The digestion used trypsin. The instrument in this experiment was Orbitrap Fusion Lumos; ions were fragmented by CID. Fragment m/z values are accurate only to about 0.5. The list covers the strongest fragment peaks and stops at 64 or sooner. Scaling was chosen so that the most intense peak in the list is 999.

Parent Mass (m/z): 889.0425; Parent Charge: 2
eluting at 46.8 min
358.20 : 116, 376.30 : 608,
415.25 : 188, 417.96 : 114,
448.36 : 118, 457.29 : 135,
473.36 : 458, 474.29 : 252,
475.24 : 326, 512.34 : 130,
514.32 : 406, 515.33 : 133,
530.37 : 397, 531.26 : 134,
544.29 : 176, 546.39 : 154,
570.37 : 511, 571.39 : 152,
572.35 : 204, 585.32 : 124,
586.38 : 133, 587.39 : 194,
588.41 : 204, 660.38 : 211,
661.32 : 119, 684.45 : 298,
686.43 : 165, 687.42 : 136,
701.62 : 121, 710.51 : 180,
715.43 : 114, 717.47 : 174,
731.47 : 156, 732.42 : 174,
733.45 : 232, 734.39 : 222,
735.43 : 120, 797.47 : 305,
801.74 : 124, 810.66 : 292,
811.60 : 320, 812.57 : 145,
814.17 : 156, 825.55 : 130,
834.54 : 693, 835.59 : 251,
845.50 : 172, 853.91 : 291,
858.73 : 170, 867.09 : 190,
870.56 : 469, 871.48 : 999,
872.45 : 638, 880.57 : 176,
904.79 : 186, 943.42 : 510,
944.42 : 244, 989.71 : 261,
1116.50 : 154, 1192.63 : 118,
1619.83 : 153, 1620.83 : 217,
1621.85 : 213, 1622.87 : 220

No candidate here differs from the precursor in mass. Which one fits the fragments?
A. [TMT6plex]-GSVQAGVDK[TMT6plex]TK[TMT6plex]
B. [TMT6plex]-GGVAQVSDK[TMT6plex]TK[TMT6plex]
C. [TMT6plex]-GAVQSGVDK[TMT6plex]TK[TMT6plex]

It's C: [TMT6plex]-GAVQSGVDK[TMT6plex]TK[TMT6plex].

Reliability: very strong
Peak labels: y1 (376.30) | y3 (834.54) | y7 (1192.63) | y9²⁺ (710.51) | b2 (358.20) | b3 (457.29) | b4 (585.32) | b8 (943.42) | b10²⁺ or y9-H2O²⁺ (701.62) | y3 iso1 (835.59) | b8 iso1 (944.42)